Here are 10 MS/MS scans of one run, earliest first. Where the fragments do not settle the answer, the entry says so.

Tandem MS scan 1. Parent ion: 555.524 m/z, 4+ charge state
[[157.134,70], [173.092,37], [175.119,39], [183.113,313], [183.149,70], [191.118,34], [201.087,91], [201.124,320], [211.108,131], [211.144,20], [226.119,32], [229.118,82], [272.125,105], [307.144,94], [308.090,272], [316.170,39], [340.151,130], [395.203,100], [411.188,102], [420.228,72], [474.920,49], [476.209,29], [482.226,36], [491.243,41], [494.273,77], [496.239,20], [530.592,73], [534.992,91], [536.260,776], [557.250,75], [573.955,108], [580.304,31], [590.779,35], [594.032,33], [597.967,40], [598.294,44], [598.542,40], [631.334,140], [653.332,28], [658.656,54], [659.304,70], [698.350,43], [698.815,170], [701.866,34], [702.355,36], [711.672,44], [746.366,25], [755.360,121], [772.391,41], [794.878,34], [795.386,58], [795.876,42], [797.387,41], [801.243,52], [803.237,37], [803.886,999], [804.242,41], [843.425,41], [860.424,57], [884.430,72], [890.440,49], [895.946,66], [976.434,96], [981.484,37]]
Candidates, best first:
- EVEAALPITDRDYDHVYGR [99%]
Mods: none
Chemical formula: C97H147N27O33
Fragment ions: {"173.09": "int. EA-28", "175.12": "y1", "183.15": "int. LP-28", "201.09": "int. EA", "201.12": "a2", "211.11": "b2-18", "211.14": "int. LP", "229.12": "b2", "272.13": "int. EAA", "316.17": "y5^2+", "340.15": "b3-18", "395.20": "y3", "411.19": "b4-18", "482.23": "b5-18", "494.27": "y4", "536.26": "y13^3+", "573.96": "y14^3+", "590.78": "y9^2+", "631.33": "y5", "698.35": "int. PITDRD", "698.82": "y11^2+", "746.37": "y6", "755.36": "y12^2+", "794.88": "b14^2+", "795.39": "b14^2+ 13C", "803.89": "y13^2+", "860.42": "y14^2+", "895.95": "y15^2+"}

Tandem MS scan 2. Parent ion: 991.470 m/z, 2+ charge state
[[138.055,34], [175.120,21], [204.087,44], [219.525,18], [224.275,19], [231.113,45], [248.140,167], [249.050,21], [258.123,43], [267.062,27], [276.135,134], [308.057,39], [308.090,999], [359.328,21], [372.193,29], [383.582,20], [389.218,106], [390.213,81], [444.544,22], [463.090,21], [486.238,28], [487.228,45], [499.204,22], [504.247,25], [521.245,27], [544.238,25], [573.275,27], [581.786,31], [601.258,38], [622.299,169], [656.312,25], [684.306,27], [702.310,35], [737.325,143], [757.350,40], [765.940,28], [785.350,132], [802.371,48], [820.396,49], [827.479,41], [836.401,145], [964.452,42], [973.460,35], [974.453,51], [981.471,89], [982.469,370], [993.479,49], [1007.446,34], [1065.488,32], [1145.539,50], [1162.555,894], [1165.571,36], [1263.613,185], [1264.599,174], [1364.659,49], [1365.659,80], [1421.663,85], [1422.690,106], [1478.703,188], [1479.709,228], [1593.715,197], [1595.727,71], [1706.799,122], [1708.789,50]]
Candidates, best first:
- QFLN(+0.98)GGTTPTQVDTMTNR [99%]
Mods: deamidation on N4
Chemical formula: C82H132N24O31S
Fragment ions: {"175.12": "y1", "248.14": "a2", "258.12": "b2-18", "276.14": "b2", "372.19": "b3-17", "389.22": "b3", "390.21": "y3", "486.24": "b4-18", "487.23": "b4-17", "504.25": "b4", "521.25": "y4", "544.24": "b5-17", "573.28": "y10-17^2+", "581.79": "y10^2+", "601.26": "b6-17", "622.30": "y5", "702.31": "b7-17", "737.33": "y6", "802.37": "b8-18", "820.40": "b8", "836.40": "y7", "964.45": "y8", "982.47": "p-18^2+", "1065.49": "y9", "1145.54": "y10-17", "1162.56": "y10", "1263.61": "y11", "1364.66": "y12", "1365.66": "y12 13C", "1421.66": "y13", "1478.70": "y14", "1479.71": "y14 13C", "1593.72": "y15", "1706.80": "y16"}

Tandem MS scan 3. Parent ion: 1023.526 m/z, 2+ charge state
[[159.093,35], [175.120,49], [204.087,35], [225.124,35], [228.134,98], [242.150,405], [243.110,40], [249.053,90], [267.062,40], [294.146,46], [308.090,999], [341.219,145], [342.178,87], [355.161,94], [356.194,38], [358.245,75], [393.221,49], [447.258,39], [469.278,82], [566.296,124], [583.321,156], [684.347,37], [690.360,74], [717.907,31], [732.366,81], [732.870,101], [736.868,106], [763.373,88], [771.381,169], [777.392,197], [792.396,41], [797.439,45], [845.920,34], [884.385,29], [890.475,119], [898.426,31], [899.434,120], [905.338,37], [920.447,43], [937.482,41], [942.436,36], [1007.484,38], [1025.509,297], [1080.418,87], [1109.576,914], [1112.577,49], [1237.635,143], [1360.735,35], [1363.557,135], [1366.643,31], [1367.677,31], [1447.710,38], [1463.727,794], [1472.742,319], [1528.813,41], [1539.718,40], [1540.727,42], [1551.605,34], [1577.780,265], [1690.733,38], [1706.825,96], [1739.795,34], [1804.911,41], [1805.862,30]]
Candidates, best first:
- LQVQNPEQPLQSSGFAFR [75%]
- something unlisted [25%]
Fragment ions: {"175.12": "y1", "225.12": "b2-17", "228.13": "int. QV", "242.15": "b2", "243.11": "int. QN", "341.22": "b3", "342.18": "int. VQN", "355.16": "int. PEQ", "356.19": "int. QVQ", "393.22": "y3", "469.28": "b4", "566.30": "b5-17", "583.32": "b5", "684.35": "y6", "732.37": "y13^2+", "732.87": "y13^2+ 13C", "771.38": "y7", "792.40": "b7-17", "899.43": "y8", "920.45": "b8-17", "937.48": "b8", "1109.58": "y10", "1237.64": "y11", "1463.73": "y13", "1577.78": "y14", "1804.91": "y16"}

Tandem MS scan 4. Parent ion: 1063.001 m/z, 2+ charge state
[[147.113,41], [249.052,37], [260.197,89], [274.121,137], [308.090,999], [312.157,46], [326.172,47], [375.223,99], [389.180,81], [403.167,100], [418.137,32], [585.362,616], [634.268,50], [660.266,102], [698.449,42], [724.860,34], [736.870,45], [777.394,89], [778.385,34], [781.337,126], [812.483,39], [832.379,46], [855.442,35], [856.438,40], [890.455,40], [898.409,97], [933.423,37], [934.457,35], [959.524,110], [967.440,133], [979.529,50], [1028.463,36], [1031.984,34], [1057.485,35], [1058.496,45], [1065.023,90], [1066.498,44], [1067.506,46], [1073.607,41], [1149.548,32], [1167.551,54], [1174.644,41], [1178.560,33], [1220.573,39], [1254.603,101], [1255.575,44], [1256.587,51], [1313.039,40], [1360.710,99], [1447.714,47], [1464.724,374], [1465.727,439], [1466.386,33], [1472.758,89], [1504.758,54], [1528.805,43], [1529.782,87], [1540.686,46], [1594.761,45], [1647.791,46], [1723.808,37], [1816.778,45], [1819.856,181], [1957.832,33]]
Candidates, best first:
- LC(+57.02)EQEPLSTVSVFNDEEK as its M+1 isotope [99%]
Mods: carbamidomethylation on C2
Chemical formula: C90H142N22O35S
Fragment ions: {"147.11": "y1", "274.12": "b2", "403.17": "b3", "418.14": "int. C(+57.02)EQ", "634.27": "y5", "660.27": "b5", "781.34": "y6", "967.44": "y8", "1058.50": "b9", "1066.50": "y9", "1067.51": "y9 13C", "1149.55": "y10-18", "1167.55": "y10", "1254.60": "y11", "1447.71": "y13-17", "1464.72": "y13", "1465.73": "y13 13C"}

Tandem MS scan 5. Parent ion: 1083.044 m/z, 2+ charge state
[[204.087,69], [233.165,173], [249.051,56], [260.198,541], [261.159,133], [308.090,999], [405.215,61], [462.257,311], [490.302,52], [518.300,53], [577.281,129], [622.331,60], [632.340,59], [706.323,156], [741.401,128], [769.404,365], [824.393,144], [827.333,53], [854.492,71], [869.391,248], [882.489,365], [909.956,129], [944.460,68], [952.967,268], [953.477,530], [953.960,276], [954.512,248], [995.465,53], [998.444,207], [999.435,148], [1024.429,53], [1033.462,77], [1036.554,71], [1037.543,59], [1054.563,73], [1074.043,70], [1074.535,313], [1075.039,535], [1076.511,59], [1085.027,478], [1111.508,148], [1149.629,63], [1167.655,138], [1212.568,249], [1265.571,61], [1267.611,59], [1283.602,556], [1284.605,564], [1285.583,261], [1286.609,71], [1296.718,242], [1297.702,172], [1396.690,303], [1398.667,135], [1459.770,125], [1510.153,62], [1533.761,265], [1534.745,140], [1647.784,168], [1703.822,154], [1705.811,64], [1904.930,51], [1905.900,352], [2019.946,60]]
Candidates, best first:
- FISGLNHLATLEYEDSDIK [75%]
- something unlisted [25%]
Fragment ions: {"233.17": "a2", "260.20": "y2", "261.16": "b2", "405.22": "b4", "462.26": "y4", "490.30": "a5", "518.30": "b5", "577.28": "y5", "632.34": "b6", "706.32": "y6", "769.40": "b7", "824.39": "y14^2+", "854.49": "a8", "869.39": "y7", "882.49": "b8", "944.46": "b17-18^2+", "952.97": "y17^2+", "953.48": "y17^2+ 13C", "998.44": "y8", "1036.55": "b10-18", "1037.54": "b10-17", "1054.56": "b10", "1074.04": "p-18^2+", "1074.54": "p-17^2+", "1075.04": "p-17^2+ 13C", "1111.51": "y9", "1149.63": "b11-18", "1167.66": "b11", "1212.57": "y10", "1265.57": "y11-18", "1283.60": "y11", "1284.61": "y11 13C", "1296.72": "b12", "1396.69": "y12", "1459.77": "b13", "1533.76": "y13", "1647.78": "y14", "1703.82": "b15", "1904.93": "y17", "1905.90": "b17"}

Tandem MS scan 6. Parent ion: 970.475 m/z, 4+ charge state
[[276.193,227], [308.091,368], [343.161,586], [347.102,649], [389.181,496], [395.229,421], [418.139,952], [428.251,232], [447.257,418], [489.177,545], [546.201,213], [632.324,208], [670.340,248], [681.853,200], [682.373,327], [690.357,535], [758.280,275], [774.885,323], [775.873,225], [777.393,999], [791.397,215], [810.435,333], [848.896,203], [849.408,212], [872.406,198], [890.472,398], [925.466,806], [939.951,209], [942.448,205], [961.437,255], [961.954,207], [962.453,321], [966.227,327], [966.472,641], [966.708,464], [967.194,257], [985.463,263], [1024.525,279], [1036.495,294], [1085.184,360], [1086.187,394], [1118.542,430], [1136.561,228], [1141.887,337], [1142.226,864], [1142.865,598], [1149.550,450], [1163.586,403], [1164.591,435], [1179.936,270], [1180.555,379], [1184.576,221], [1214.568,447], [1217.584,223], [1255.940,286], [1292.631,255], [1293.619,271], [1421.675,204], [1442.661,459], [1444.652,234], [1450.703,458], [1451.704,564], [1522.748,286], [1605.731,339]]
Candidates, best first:
- LN(+0.98)NLAVFHEGKDIESQLNLHYGSNC(+57.02)VDQSSITFK [50%]
- LNN(+0.98)LAVFHEGKDIESQLNLHYGSNC(+57.02)VDQSSITFK [40%]
Too few site-determining ions to place the modification firmly.
Fragment ions (first sequence): {"343.16": "b3", "395.23": "y3", "489.18": "int. NC(+57.02)VD", "670.34": "b12^2+", "682.37": "y6", "791.40": "b14^2+", "810.44": "y7", "925.47": "y8", "966.23": "p-17^4+", "966.47": "p-17^4+ 13C", "985.46": "y17^2+", "1024.53": "y9", "1085.18": "y28^3+", "1141.89": "y30^3+", "1142.23": "y30^3+ 13C", "1149.55": "y20^2+", "1184.58": "y10", "1217.58": "y32^3+", "1255.94": "y33^3+", "1442.66": "y13", "1605.73": "y14"}

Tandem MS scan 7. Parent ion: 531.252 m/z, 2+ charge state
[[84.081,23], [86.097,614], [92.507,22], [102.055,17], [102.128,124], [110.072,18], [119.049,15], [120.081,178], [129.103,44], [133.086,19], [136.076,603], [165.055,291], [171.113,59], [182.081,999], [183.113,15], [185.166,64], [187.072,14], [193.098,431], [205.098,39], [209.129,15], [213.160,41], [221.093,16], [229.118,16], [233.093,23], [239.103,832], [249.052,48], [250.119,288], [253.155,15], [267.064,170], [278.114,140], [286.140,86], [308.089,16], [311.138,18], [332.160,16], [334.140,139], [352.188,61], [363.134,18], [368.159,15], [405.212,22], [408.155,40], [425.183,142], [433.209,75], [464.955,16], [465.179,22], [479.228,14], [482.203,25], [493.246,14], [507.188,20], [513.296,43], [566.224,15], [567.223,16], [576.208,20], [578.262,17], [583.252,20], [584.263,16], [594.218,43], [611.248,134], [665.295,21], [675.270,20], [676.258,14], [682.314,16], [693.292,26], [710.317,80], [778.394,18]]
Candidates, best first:
- NYFGEVLGY [99%]
Mods: none
Chemical formula: C51H68N10O15
Fragment ions: {"86.10": "imm L/I", "102.06": "imm E", "120.08": "imm F", "136.08": "imm Y", "171.11": "int. LG", "182.08": "y1", "185.17": "int. VL-28", "187.07": "int. GE", "205.10": "int. FG", "213.16": "int. VL", "221.09": "y2-18", "229.12": "int. EV", "239.10": "y2", "250.12": "a2", "278.11": "b2", "286.14": "int. GEV", "311.14": "int. YF", "334.14": "int. FGE", "352.19": "y3", "368.16": "int. YFG", "408.16": "b3-17", "425.18": "b3", "433.21": "int. FGEV", "465.18": "b4-17", "482.20": "b4", "583.25": "a5", "594.22": "b5-17", "611.25": "b5", "693.29": "b6-17", "710.32": "b6"}

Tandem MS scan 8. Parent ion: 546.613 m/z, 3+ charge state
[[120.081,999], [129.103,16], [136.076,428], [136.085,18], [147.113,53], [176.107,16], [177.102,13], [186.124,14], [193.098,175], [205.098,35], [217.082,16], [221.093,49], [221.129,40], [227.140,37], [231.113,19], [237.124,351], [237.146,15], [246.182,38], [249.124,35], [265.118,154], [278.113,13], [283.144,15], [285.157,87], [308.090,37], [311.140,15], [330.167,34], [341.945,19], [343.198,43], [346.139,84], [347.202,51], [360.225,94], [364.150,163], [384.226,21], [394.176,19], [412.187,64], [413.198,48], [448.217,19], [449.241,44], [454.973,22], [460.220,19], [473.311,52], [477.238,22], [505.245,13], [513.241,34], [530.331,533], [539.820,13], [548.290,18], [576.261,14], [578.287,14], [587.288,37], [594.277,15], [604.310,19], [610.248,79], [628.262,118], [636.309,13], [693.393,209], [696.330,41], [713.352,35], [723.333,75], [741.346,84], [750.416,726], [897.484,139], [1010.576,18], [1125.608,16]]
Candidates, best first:
- TYFTDLFGYGLNVK [75%]
- something unlisted [25%]
Fragment ions: {"120.08": "imm F", "129.10": "y1-18", "136.08": "imm Y", "147.11": "y1", "177.10": "int. FG-28", "193.10": "int. GY-28", "205.10": "int. FG", "217.08": "int. TD", "221.09": "int. GY", "221.13": "int. FT-28", "231.11": "int. FT-18", "237.12": "a2", "246.18": "y2", "249.12": "int. FT", "265.12": "b2", "278.11": "int. GYG", "283.14": "int. YF-28", "285.16": "int. GLN", "311.14": "int. YF", "330.17": "int. TDL", "343.20": "y3-17", "346.14": "int. FTD-18", "347.20": "y6^2+", "360.23": "y3", "364.15": "int. FTD", "384.23": "int. GLNV", "394.18": "b3-18", "412.19": "b3", "448.22": "int. YGLN", "449.24": "y8^2+", "473.31": "y4", "477.24": "int. FTDL", "513.24": "b4", "530.33": "y5", "610.25": "b5-18", "628.26": "b5", "693.39": "y6", "713.35": "a6", "723.33": "b6-18", "741.35": "b6", "750.42": "y7", "897.48": "y8", "1010.58": "y9", "1125.61": "y10"}

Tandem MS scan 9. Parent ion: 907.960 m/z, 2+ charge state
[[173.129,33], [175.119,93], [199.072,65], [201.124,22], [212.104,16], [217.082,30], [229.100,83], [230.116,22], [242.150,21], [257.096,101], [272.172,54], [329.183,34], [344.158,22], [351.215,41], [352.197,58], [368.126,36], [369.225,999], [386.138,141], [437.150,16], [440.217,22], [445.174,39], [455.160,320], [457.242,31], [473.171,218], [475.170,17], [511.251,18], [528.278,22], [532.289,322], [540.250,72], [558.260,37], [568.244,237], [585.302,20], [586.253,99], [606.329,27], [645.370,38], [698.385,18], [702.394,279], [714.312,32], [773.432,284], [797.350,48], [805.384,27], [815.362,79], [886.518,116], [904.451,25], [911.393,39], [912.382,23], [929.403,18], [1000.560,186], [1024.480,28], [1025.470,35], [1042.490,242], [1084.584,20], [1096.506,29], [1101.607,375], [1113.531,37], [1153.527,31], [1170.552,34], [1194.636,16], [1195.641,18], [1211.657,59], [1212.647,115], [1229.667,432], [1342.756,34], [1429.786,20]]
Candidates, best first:
- C(+39.99)LESIQTNLAGLYPPR [75%]
- something unlisted [25%]
Fragment ions: {"173.13": "int. SI-28", "175.12": "y1", "199.07": "int. ES-18", "201.12": "int. SI", "212.10": "int. QT-18", "217.08": "int. ES", "229.10": "a2", "230.12": "int. QT", "242.15": "int. IQ", "257.10": "b2", "272.17": "y2", "329.18": "int. SIQ", "344.16": "int. QTN", "351.22": "y3-18", "352.20": "y3-17", "368.13": "b3-18", "369.23": "y3", "386.14": "b3", "445.17": "a4", "455.16": "b4-18", "457.24": "int. IQTN", "473.17": "b4", "532.29": "y4", "558.26": "a5", "568.24": "b5-18", "586.25": "b5", "606.33": "y11-18^2+", "645.37": "y5", "702.39": "y6", "714.31": "b6", "773.43": "y7", "797.35": "b7-18", "815.36": "b7", "886.52": "y8", "911.39": "b8-18", "912.38": "b8-17", "929.40": "b8", "1000.56": "y9", "1024.48": "b9-18", "1025.47": "b9-17", "1042.49": "b9", "1084.58": "y10-17", "1096.51": "b10-17", "1101.61": "y10", "1113.53": "b10", "1153.53": "b11-17", "1170.55": "b11", "1211.66": "y11-18", "1212.65": "y11-17", "1229.67": "y11", "1342.76": "y12", "1429.79": "y13"}

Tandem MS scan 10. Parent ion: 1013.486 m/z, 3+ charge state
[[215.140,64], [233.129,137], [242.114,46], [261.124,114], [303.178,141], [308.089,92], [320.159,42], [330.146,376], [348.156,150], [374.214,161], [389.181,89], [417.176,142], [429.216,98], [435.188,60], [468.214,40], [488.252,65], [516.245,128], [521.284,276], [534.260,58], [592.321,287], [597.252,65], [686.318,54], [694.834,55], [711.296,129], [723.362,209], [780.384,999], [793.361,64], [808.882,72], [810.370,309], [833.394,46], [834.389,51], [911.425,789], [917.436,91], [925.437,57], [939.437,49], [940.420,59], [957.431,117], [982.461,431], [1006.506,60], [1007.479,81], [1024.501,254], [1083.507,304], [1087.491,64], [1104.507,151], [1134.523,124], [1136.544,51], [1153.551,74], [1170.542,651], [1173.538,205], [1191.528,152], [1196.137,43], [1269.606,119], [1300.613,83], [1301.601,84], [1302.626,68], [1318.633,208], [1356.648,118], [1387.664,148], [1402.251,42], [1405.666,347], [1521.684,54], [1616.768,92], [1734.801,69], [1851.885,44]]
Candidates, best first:
- TLPSGPEENVFFSP(+15.99)YSVSTAMGMAFAGAR as its M+1 isotope [90%]
Mods: oxidation on P14
Chemical formula: C135H201N33O43S2
Fragment ions: {"215.14": "b2", "242.11": "int. PSG", "303.18": "y3", "330.15": "int. FSP(+15.99)-18", "348.16": "int. FSP(+15.99)", "374.21": "y4", "521.28": "y5", "592.32": "y6", "597.25": "int. PSGPEE", "723.36": "y7", "780.38": "y8", "911.43": "y9", "982.46": "y10", "1024.50": "b10", "1083.51": "y11", "1153.55": "b11-18", "1170.54": "y12", "1269.61": "y13", "1300.61": "b12-18", "1301.60": "b12-17", "1318.63": "b12", "1356.65": "y14", "1387.66": "b13-18", "1405.67": "b13"}

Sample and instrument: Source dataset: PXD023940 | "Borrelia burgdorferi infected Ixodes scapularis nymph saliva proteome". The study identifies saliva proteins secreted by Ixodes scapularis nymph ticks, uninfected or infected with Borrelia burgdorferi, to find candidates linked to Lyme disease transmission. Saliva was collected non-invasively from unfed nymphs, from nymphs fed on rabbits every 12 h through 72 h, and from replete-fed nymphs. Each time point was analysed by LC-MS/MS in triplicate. Recorded for this sample: organism: Ixodes scapularis; material: saliva. Digestion enzyme: trypsin. Measured on Q Exactive.